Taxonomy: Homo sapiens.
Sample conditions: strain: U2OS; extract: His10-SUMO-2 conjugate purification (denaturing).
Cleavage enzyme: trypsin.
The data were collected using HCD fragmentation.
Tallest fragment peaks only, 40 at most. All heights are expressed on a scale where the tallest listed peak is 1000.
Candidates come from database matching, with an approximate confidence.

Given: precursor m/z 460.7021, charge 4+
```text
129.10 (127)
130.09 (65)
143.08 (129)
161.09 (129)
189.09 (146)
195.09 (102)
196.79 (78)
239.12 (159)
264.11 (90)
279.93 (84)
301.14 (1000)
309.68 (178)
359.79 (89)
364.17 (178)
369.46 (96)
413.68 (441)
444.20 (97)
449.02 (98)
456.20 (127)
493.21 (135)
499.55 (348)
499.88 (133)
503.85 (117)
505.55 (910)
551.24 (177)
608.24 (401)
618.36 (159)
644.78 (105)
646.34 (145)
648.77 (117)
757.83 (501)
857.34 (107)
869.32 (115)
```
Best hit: STHPGRTPHTC[Carbamidomethyl]DEC[Carbamidomethyl]GK (very likely)
Monoisotopic mass: 1838.7788 Da
Share of listed intensity explained: 55%
From protein: Zinc finger protein 62 homolog (ZFP62, Q8NB50)
Residues: 693-708
Protein's organism: Homo sapiens
Observed mass: 1838.779 Da
Marked peaks: 505.55 -> y13+++ | 757.83 -> y13++ | 413.68 -> y14++++ | 608.24 -> y5 | 364.17 -> y3 | 551.24 -> y14+++ | 239.12 -> int. TH | 189.09 -> b2 | 646.34 -> int. PGRTPH | 493.21 -> y4 | 161.09 -> a2 | 456.20 -> precursor-H2O++++ | 129.10 -> y1-H2O | 869.32 -> y7 | 130.09 -> y1-NH3